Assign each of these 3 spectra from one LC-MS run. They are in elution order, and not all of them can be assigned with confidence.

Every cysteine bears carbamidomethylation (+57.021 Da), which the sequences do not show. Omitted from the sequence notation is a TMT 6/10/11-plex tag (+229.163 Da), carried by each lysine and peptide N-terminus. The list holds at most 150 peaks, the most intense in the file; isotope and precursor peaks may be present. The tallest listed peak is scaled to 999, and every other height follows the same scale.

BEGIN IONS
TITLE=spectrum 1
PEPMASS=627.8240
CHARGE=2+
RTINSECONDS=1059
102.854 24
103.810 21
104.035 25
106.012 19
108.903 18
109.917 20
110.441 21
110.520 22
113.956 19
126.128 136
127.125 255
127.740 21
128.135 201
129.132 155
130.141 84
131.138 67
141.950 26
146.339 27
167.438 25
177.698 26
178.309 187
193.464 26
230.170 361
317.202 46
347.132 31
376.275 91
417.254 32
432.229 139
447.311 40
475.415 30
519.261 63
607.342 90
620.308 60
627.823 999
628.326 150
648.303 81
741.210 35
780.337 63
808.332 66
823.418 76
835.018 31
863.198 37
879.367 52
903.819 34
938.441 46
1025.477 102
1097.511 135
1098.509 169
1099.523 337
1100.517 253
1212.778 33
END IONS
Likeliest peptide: SDGNEM(+15.99)K
Conf.: 35%
Observed mass: 1253.633 Da
Ion assignments: tag reporter (126.128), tag reporter (127.125), tag reporter (128.135), tag reporter (129.132), tag reporter (130.141), tag reporter (131.138), intact tag (230.170), b1 (317.202), y1 (376.275), b2 (432.229), prec^2 (627.823), prec^2 isotope (628.326), y5 (823.418), b6 (879.367), y6 (938.441)

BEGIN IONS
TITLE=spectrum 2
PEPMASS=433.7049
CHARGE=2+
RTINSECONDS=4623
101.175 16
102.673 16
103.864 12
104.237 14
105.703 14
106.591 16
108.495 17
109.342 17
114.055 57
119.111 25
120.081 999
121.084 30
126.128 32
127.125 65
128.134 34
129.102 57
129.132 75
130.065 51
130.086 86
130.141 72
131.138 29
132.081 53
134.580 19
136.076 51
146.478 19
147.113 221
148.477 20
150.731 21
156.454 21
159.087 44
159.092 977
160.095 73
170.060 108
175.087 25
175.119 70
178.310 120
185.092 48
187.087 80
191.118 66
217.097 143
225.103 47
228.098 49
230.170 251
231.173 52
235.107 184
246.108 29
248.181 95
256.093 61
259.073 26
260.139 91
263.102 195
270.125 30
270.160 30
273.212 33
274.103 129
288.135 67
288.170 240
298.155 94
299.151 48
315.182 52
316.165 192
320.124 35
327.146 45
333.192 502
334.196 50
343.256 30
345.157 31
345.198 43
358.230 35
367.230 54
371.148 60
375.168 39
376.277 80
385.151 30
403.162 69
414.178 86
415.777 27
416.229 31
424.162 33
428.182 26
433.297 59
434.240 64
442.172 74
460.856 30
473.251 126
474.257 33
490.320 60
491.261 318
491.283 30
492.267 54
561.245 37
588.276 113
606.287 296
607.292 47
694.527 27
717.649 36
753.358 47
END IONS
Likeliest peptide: not identified
Observed mass: 865.395 Da

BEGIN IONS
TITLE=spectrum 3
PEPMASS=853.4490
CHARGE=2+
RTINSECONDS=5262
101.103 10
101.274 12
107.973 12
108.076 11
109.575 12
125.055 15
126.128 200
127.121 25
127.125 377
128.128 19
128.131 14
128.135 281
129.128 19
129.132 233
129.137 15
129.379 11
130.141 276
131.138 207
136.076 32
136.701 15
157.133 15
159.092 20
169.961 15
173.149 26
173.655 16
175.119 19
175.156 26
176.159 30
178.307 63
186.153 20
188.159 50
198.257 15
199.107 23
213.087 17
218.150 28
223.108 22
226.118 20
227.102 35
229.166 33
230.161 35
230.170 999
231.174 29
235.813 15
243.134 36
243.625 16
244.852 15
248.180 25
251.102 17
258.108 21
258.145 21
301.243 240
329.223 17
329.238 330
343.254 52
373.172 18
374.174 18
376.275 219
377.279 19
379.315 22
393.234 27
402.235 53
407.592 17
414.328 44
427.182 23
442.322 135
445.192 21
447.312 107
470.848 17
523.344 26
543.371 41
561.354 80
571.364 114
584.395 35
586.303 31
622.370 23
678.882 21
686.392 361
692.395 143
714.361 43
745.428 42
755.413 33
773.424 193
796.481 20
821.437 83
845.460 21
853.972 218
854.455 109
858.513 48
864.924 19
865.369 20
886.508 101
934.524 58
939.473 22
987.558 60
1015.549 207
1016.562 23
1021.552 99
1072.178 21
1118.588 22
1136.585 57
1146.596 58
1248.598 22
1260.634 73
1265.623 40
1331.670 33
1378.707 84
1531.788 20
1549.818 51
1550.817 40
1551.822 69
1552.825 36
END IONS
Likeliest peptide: not identified
Observed mass: 1704.883 Da

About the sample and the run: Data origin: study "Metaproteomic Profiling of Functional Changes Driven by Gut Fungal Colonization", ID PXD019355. In terms of species, the sample is from Mus musculus. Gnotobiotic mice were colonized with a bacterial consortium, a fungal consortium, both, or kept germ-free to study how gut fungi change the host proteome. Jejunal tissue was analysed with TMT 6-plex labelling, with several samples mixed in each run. Sample conditions: material: jejunal tissue. Protease: trypsin. Instrument: Orbitrap Fusion Lumos; fragmentation: HCD.